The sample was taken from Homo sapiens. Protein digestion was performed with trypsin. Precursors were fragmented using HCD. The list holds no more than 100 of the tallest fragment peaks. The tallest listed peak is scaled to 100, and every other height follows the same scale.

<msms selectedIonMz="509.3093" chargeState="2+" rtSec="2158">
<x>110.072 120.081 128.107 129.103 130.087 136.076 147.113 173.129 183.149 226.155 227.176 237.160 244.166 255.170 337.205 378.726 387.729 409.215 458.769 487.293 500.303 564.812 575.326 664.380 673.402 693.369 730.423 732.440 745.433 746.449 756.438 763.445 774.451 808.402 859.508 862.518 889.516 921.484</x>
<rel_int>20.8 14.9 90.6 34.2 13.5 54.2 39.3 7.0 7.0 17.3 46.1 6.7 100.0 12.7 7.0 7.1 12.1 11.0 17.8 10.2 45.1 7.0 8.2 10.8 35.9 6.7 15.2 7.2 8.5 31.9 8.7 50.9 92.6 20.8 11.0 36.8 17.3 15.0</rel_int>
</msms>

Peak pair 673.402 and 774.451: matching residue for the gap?
The distance between the peaks is 101.049, which fits the residue mass of threonine (T), 101.048.

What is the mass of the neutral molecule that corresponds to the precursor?
Subtract 1.00728 from the m/z and multiply the result by 2: 1016.604 Da.

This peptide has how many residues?
Residue count: 8.

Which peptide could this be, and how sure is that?
#1 [+42.0106]-LVVRYTPK [99%]

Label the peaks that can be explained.
mz,ion
147.113,y1
244.166,y2
664.380,y5
763.445,y6
862.518,y7
255.170,b2
673.402,b5
337.205,b5²⁺
774.451,b6
387.729,b6²⁺
129.103,y1-H2O
130.087,y1-NH3
226.155,y2-H2O
745.433,y6-H2O
237.160,b2-H2O
756.438,b6-H2O
378.726,b6-H2O²⁺
128.107,a1
227.176,a2
500.303,parent-H2O²⁺
136.076,imm(Y)

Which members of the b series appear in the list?
b2, b5 and b6.

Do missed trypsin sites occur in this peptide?
Yes; the enzyme missed 1, after R4.